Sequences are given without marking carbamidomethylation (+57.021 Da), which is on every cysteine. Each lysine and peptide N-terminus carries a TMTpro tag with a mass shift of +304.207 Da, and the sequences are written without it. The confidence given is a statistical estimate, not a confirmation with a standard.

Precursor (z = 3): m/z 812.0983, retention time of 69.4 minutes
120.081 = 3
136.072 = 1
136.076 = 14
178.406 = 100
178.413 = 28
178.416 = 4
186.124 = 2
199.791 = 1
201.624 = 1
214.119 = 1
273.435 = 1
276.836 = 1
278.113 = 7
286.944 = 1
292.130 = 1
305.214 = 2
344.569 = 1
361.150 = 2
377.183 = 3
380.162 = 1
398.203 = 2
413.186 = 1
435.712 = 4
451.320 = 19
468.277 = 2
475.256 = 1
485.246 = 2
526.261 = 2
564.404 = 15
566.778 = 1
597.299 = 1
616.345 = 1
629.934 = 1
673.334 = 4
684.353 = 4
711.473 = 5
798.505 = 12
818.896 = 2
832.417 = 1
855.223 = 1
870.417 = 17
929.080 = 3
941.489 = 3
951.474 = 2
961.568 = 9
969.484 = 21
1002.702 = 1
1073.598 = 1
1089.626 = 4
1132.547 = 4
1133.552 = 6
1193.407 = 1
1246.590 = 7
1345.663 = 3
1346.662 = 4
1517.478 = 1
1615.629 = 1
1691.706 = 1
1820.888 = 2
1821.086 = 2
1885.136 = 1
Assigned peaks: [(451.320, "y1 +K"), (564.404, "y2 +I"), (711.473, "y3 +F"), (798.505, "y4 +S"), (961.568, "y5 +Y"), (1089.626, "y6 +Q"), (468.277, "b1 +Y"), (684.353, "b3 +SE"), (870.417, "b5 +EG"), (969.484, "b6 +V"), (1132.547, "b7 +Y"), (1246.590, "b8 +N"), (1345.663, "b9 +V"), (951.474, "b6-18"), (941.489, "a6"), (377.183, "internal VYN"), (120.081, "Imm-F"), (136.076, "Imm-Y"), (305.214, "cleaved tag"), (1133.552, "b7 iso1"), (1346.662, "b9 iso1")]
Shortlist:
1. YSEEGVYNVQYSFIK (firm, 99%)
Formula: C101[13C]14H170N20[15N]4O33; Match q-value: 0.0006; Protein: Palmitoyl-protein thioesterase ABHD10, mitochondrial (ABHD10, Q9NUJ1); Residues: 209-223; Organism: Homo sapiens; Order not fixed by the main ion series: S2-E3, E4-G5

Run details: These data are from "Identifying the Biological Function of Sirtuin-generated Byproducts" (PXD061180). This sample is of Homo sapiens origin. Conditions of this sample: strain: HCT116; material: cell lysate; extract: soluble fraction after 48-58 °C heat gradient; multiplexed treatments: water control, O-acetyl-ADP-ribose, ADP-ribose, nicotinamide, NAD, AMP (1 mM each). Digestion was done with trypsin. How were the spectra acquired? On Orbitrap Fusion Lumos, using HCD.